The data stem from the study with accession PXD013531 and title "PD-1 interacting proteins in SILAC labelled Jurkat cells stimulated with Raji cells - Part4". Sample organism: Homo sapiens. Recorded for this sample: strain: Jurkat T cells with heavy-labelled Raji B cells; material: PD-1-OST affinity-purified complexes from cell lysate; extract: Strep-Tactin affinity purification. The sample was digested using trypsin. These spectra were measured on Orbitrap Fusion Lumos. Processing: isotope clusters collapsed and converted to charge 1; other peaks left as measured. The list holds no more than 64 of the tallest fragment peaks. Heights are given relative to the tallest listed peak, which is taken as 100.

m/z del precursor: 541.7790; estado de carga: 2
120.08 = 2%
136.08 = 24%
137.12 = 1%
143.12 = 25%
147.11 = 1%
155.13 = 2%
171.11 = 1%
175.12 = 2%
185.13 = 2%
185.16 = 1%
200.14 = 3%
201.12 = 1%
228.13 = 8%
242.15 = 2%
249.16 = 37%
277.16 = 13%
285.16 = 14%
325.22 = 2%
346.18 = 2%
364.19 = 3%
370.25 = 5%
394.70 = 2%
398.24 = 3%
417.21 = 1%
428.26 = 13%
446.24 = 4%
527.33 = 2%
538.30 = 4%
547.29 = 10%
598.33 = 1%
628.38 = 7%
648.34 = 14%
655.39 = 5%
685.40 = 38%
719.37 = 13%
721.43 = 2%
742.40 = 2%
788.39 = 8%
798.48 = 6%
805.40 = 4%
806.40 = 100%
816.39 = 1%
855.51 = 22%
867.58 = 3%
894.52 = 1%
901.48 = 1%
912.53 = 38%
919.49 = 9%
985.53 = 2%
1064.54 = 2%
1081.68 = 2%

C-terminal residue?
The residue is arginine (R).

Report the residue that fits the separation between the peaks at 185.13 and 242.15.
Observed difference: 57.02. Matching residue: glycine (G). Residue mass: 57.02.

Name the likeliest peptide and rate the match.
{"YLSATTGFGR(+10)": "99%"}

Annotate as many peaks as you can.
y(8)	806.40
a(2)	249.16
Y immonium	136.08
y(6)	648.34
b(2)	277.16
y(7)	719.37
y(5)	547.29
y(9)	919.49
y(8)-H2O	788.39
y(4)	446.24
b(3)	364.19
y(8)-H2O²⁺	394.70
y(2)	242.15
b(3)-H2O	346.18
F immonium	120.08
y(1)	185.13
int(LS)	201.12
b(4)-H2O	417.21
y(9)-H2O	901.48